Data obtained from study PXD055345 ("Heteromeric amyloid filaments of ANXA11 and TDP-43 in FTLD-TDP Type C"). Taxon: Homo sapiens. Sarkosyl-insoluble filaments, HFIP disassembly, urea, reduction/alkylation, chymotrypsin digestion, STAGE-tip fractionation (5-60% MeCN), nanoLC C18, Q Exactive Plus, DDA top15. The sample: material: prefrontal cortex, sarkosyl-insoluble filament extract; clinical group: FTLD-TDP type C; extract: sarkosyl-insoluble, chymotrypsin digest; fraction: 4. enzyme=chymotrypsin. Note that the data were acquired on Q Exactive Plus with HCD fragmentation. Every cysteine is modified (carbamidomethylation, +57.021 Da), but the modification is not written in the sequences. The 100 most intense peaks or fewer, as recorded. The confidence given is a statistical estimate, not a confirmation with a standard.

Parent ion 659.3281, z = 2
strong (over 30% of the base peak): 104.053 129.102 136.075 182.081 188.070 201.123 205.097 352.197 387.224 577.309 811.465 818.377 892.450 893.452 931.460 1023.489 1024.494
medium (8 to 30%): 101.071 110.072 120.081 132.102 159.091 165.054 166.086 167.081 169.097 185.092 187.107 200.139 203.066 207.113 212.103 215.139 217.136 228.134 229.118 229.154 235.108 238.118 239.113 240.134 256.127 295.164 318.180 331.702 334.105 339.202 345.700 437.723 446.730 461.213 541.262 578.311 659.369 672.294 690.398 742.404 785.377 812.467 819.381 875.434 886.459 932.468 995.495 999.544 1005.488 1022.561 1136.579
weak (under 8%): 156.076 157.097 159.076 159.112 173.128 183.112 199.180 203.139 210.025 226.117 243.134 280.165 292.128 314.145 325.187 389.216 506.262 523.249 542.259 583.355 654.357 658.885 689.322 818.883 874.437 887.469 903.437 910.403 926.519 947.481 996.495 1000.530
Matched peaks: immonium M 104.053; immonium H 110.072; immonium Y 136.075; y1 182.081; internal-PGA 226.117; b2 239.113; y2 295.164; internal-SDM 334.105; internal-LPGA 339.202; b7++ 345.700; b3 352.197; b8++ 389.216; b9-H2O++ 437.723; b9++ 446.730; internal-PGAISD 541.262; b6 577.309; b6 M+1 578.311; b7 690.398; b9-H2O 874.437; b9 892.450; b9 M+1 893.452; a10 995.495; a10 M+1 996.495; b10-H2O 1005.488; b10 1023.489; b10 M+1 1024.494; b11 1136.579
Peptide: THLPGAISDMIY
Probability: 99%
Modifications: none
Formula: C59H92N14O18S
Bond coverage: 8 of 11
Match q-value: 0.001
Neutral mass: 1316.642 Da